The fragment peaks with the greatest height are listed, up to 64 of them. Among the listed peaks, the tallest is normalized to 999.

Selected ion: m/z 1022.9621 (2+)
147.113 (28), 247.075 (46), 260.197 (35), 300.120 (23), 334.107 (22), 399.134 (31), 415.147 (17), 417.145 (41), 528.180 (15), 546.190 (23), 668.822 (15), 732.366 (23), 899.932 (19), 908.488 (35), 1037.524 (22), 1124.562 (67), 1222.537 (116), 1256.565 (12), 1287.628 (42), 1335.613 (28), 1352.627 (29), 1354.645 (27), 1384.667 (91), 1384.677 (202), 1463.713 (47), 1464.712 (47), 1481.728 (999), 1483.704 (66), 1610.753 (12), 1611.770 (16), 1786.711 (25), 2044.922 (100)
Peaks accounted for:
y1 +K: 147.113
y2 +I: 260.197
y7: 908.488
y8 +E: 1037.524
y9 +S: 1124.562
y10 +Y: 1287.628
y11 +P: 1384.677
y12 +P: 1481.728
y15(2+) +STE: 899.932
b2 +MD: 247.075
b3 +S: 334.107
y12-H2O: 1463.713
y12-NH3: 1464.712
y12-H2O(2+): 732.366
b4-H2O: 417.145
b5-H2O: 546.190
prec: 2044.922
Putative IDs: {"MDSTEPPYSESRFEEIK": 0.99}
Molecular formula: C88H133N21O33S
Theoretical neutral mass: 2043.9095 Da
Share of listed intensity explained: 77%
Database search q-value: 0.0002
Neutral mass: 2043.910 Da
Residues whose order the peaks leave open: M1-D2, T4-E5, S11-E15

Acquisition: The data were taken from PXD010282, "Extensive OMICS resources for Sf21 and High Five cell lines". The study covers Spodoptera frugiperda and Trichoplusia ni. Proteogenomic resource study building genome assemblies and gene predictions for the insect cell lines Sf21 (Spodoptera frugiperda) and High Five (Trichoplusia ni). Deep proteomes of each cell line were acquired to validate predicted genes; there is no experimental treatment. Experimental condition: strain: High Five; material: cells; extract: tryptic peptides, high pH reversed-phase prefractionated; method: MaxQuant Andromeda peak list, HCD FTMS. Digestion: trypsin. The software merged each recognised isotope cluster into one peak at charge 1.